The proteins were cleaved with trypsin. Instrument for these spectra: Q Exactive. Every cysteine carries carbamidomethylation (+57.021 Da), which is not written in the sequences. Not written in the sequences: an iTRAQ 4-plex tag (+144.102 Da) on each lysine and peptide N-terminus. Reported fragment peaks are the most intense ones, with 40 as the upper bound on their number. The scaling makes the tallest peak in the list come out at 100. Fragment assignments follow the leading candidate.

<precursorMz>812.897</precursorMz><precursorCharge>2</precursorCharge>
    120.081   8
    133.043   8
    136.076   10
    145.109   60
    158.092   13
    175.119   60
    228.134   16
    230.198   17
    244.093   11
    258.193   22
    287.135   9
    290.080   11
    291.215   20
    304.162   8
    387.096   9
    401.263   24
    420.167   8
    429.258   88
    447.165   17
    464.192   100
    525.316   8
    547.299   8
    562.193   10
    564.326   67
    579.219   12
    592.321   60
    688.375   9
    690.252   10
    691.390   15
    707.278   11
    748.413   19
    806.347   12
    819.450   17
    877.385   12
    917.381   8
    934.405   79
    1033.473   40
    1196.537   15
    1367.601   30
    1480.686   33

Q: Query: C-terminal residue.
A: R = arginine.

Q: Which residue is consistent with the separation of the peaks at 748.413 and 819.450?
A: It works out to 71.037, which fits alanine (A) (residue mass 71.037).

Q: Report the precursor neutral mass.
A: From (m/z − 1.00728) × 2 we get 1623.779 Da.

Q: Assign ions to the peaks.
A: Imm-C(cam) (133.043), Imm-Y (136.076), whole tag (145.109), y1-NH3 (158.092), y1 (175.119), VQ internal (228.134), a1 (230.198), QD internal (244.093), b1 (258.193), y2-NH3 (287.135), CE internal (290.080), y2 (304.162), a3 (401.263), b3 (429.258), y3-NH3 (447.165), y3 (464.192), y4-NH3 (562.193), a4 (564.326), y4 (579.219), b4 (592.321), y5-NH3 (690.252), b5 (691.390), y5 (707.278), b6 (748.413), y6 (806.347), b7 (819.450), y7 (877.385), y8-NH3 (917.381), y8 (934.405), y9 (1033.473), y10 (1196.537), y12 (1367.601)

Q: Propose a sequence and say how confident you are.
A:
1. LGNYVGAVQDCER (confident, 99%)

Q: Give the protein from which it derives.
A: Small glutamine-rich tetratricopeptide repeat-containing protein alpha (Sgta, Q8BJU0), residues 139 to 151.

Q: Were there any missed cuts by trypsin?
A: Zero.

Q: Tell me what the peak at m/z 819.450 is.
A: Peak m/z 819.450 -> b7: the first 7 residues (LGNYVGA), charge 1+.

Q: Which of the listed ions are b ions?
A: b1, b3, b4, b5, b6 and b7.